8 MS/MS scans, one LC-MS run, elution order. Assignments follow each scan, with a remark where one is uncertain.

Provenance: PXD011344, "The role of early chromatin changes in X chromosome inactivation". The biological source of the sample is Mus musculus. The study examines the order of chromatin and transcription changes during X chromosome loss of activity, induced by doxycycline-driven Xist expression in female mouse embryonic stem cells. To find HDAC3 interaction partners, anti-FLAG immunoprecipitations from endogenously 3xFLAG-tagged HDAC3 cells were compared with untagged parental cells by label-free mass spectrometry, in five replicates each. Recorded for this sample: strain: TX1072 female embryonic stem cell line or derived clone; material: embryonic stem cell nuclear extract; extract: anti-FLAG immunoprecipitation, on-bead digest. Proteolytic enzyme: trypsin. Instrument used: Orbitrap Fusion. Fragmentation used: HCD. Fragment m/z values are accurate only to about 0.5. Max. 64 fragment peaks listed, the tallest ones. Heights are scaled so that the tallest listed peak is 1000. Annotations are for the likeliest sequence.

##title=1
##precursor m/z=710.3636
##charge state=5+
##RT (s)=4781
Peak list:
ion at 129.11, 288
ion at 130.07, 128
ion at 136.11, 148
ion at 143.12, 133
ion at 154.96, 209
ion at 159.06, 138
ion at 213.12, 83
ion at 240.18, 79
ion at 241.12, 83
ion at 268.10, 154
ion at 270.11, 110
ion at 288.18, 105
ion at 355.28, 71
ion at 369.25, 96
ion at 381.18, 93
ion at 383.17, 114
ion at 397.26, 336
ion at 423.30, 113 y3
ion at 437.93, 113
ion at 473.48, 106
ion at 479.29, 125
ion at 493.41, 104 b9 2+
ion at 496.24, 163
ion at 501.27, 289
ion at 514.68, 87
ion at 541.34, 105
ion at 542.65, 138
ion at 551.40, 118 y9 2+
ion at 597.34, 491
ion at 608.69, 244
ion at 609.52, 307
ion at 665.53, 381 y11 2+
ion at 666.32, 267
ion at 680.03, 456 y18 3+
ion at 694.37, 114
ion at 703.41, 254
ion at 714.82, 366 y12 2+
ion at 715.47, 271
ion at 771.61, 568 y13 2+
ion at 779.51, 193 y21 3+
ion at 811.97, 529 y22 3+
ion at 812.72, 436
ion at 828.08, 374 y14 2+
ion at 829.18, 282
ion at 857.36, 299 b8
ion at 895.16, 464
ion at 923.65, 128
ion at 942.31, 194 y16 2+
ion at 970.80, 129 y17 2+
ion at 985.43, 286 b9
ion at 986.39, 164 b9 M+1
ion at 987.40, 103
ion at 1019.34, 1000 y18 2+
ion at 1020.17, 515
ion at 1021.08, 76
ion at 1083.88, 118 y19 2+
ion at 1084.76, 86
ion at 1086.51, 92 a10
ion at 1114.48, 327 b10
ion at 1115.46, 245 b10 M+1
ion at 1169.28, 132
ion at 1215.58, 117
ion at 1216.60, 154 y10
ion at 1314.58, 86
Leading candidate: ITFHGEGDQEPGLEPGDIIIVLDQKDHAVFTR via the M+1 peak - 90%

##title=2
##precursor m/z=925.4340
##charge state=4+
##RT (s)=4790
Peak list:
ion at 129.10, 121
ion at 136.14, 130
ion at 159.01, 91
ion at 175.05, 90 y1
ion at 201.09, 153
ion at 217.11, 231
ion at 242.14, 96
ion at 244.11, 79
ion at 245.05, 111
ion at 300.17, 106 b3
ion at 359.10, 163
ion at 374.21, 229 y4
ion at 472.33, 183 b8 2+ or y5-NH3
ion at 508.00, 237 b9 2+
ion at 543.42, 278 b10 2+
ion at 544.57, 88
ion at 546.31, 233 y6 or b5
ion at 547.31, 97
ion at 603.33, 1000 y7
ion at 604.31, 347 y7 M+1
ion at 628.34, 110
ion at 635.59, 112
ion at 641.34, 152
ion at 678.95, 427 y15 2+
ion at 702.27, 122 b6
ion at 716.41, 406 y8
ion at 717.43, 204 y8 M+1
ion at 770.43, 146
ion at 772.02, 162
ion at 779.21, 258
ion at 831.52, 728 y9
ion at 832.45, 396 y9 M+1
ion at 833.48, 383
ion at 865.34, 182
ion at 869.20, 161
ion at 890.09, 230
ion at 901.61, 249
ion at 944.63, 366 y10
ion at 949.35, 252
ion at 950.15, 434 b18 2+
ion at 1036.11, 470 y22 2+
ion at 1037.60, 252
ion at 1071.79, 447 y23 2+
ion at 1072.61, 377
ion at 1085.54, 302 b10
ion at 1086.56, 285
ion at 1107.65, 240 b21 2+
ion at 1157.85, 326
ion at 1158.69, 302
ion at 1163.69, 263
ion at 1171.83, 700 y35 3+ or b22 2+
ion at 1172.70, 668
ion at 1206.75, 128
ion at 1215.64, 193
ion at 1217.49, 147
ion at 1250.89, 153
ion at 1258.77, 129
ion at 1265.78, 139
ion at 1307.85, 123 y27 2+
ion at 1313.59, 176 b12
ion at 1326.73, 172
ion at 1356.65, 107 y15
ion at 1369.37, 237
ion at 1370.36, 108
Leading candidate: ADLMDRLQAALDN[Deamidated]EAGGRPAM[Oxidation]EPGNGSLDLGGDAAGR - 60% or ADLMDRLQAALDNEAGGRPAM[Oxidation]EPGN[Deamidated]GSLDLGGDAAGR - 15% or ADLMDRLQ[Deamidated]AALDNEAGGRPAM[Oxidation]EPGNGSLDLGGDAAGR - 5% or other - 20%
Too few site-determining ions to place the modification firmly.

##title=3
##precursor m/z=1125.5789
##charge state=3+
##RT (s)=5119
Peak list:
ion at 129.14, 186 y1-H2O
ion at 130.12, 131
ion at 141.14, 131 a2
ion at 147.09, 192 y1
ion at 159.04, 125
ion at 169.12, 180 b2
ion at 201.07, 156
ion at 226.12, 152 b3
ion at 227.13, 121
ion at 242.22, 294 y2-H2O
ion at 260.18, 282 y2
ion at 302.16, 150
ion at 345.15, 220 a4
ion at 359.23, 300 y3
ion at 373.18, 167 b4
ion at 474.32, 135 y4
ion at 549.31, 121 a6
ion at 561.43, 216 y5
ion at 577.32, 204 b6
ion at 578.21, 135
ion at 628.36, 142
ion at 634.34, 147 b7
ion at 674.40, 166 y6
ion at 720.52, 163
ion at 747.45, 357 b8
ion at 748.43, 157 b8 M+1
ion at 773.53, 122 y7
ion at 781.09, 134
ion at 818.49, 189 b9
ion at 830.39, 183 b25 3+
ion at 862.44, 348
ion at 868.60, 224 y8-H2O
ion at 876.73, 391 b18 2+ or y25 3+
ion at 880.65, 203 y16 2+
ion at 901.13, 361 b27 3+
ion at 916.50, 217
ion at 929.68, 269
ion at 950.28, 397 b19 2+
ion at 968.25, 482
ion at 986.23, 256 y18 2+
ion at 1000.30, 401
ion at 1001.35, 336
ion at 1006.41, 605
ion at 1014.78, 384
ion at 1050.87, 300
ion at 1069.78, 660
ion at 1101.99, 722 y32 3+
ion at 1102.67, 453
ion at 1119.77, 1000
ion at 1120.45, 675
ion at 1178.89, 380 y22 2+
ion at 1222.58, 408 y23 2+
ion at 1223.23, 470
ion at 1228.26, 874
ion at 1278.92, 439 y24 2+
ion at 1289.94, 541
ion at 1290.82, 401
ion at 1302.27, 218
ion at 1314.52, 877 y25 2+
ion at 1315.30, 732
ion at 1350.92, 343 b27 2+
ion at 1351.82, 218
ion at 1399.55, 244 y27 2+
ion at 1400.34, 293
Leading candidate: APGFGFGIAISGGRDNPHFQSGETSIVISDVLK via the M+1 peak - 45% or APGFGFGIAISGGRDNPHFQ[Deamidated]SGETSIVISDVLK - 25% or APGFGFGIAISGGRDN[Deamidated]PHFQSGETSIVISDVLK - 15% or other - 15%

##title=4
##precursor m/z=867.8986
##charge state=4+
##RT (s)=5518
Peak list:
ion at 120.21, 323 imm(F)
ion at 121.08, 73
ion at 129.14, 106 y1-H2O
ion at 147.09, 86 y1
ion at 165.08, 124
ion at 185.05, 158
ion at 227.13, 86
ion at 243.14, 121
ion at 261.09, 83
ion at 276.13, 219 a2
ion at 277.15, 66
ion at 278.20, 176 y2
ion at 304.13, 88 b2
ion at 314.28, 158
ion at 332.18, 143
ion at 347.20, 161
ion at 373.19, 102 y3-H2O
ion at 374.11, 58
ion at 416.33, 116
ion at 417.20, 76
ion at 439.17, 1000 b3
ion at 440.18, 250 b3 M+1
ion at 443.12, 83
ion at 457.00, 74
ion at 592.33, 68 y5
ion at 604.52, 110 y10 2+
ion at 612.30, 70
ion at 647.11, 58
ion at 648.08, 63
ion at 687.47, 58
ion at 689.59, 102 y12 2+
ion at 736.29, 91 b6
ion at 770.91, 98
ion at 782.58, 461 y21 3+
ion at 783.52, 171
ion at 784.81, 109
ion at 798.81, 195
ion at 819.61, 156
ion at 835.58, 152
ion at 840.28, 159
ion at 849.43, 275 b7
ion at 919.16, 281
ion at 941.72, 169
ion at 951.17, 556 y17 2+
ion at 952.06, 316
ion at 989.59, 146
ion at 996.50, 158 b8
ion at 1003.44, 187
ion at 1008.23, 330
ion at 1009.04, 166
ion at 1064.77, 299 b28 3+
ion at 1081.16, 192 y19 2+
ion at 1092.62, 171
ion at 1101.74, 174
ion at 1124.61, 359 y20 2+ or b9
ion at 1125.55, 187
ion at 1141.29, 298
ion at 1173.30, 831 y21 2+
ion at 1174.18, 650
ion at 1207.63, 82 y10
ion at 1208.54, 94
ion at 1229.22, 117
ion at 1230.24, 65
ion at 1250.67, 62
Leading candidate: FRC[Dioxidation]PEALFQPSFLGM[Oxidation]ESCGIHETTFNSIMK - 90%

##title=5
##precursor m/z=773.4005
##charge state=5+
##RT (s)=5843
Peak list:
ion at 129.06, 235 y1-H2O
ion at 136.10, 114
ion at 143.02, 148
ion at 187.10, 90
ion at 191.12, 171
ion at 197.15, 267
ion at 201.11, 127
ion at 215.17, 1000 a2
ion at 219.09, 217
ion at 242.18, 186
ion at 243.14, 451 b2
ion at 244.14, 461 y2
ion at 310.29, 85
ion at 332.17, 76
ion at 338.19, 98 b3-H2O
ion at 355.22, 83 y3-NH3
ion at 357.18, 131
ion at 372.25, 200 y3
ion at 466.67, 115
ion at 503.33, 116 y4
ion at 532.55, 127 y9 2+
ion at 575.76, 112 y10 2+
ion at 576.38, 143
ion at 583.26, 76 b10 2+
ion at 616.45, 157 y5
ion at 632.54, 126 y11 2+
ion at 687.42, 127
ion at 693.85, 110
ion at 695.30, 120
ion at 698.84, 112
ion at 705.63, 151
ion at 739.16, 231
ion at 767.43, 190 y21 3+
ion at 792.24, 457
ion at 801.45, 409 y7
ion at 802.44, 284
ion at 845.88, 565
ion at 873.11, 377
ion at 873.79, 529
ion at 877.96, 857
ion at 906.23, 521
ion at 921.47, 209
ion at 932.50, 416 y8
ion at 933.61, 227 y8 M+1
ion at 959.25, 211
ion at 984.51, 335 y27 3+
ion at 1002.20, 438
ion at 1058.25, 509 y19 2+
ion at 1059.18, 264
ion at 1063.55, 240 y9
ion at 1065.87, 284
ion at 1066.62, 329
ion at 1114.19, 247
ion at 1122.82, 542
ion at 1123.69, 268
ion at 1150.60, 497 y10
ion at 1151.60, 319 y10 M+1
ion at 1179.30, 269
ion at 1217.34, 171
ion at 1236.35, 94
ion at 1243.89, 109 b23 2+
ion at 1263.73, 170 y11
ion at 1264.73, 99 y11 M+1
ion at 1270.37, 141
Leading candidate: EIIQDVTLHDLDVANARPQGGQDILSMMGQLMKPK via the M+1 peak - 80% or other - 20%

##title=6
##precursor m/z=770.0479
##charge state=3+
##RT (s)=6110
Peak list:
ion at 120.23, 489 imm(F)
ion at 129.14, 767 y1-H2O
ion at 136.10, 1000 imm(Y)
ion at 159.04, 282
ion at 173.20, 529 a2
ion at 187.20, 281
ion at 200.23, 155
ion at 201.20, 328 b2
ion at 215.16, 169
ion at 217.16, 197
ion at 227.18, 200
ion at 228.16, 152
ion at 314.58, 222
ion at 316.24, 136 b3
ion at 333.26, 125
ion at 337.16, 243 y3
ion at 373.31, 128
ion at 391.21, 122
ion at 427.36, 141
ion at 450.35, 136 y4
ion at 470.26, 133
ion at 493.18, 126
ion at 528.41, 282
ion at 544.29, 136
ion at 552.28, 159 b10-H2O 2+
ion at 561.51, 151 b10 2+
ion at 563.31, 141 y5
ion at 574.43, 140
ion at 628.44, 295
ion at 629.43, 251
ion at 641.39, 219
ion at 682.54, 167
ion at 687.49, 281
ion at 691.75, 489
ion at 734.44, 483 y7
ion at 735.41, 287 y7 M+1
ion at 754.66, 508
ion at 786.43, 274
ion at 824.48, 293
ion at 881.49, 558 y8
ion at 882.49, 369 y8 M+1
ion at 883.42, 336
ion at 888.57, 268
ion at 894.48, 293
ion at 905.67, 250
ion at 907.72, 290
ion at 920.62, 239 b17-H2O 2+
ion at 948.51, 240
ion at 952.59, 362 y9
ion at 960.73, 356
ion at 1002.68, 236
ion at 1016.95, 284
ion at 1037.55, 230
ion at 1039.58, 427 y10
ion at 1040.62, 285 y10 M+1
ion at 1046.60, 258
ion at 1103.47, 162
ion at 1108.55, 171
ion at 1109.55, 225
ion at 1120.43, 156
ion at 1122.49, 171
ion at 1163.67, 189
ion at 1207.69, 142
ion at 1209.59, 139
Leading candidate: SIDNKALYDTFSAFGNILSCK via the M+1 peak - 98%

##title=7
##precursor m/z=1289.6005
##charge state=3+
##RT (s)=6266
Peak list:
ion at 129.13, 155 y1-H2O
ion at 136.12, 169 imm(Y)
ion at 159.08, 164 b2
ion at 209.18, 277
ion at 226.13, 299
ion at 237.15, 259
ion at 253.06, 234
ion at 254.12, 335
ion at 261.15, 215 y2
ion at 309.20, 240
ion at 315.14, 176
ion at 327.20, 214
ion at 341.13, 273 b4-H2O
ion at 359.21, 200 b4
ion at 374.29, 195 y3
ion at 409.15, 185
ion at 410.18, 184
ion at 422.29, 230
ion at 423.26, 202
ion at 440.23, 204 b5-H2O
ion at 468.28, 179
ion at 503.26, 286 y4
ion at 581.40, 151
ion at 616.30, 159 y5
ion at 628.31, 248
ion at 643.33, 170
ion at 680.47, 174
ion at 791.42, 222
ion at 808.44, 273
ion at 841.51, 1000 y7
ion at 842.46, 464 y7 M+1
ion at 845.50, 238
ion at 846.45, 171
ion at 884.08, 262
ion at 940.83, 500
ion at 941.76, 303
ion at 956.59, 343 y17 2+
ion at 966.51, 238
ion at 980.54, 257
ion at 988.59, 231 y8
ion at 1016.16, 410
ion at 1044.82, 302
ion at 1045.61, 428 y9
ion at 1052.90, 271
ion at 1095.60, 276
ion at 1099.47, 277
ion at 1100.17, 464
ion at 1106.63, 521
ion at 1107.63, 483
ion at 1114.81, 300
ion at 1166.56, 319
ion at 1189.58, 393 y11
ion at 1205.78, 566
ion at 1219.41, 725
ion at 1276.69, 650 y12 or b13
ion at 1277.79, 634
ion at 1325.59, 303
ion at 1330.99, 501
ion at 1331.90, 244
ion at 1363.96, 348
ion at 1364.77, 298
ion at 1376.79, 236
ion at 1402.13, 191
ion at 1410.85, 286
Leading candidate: GTISVGVDATDLFDR[Deamidated]YDEEYEDVSGSGFPQIEINK - 20% or GTISVGVDATDLFDRYDEEYEDVSGSGFPQIEINK via the M+1 peak - 15% or other - 65%
Either deamidation, or the instrument picked a heavier isotope.

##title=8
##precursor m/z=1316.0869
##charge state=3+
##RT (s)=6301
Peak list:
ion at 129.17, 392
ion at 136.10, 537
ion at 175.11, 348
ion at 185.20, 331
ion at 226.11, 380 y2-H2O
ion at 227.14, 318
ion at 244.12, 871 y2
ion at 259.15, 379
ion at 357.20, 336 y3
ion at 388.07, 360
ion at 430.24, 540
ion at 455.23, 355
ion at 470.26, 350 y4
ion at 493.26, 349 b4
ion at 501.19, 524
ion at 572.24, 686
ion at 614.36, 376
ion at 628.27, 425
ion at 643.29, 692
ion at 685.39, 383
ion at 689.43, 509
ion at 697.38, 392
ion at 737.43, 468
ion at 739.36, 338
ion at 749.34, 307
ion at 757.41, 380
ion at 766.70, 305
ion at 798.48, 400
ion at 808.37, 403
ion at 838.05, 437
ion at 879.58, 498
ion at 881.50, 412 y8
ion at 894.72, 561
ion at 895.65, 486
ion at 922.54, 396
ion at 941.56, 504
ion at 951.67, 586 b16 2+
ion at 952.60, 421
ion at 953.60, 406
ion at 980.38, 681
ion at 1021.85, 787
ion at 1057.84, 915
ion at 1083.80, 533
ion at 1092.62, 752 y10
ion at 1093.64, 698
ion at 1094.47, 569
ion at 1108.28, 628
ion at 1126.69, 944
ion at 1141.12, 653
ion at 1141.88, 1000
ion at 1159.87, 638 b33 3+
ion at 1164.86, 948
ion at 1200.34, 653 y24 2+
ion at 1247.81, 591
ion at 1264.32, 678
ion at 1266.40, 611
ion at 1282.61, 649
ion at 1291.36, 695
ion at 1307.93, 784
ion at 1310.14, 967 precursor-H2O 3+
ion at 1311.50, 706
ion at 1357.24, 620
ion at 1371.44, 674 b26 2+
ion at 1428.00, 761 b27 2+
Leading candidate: HLQ[Deamidated]LAIRNDEELNKLLGGVTIAQGGVLPNIQAVLLPK - 60% or HLQLAIRNDEELNKLLGGVTIAQGGVLPN[Deamidated]IQAVLLPK - 10% or other - 30%
Too few site-determining ions to place the modification firmly.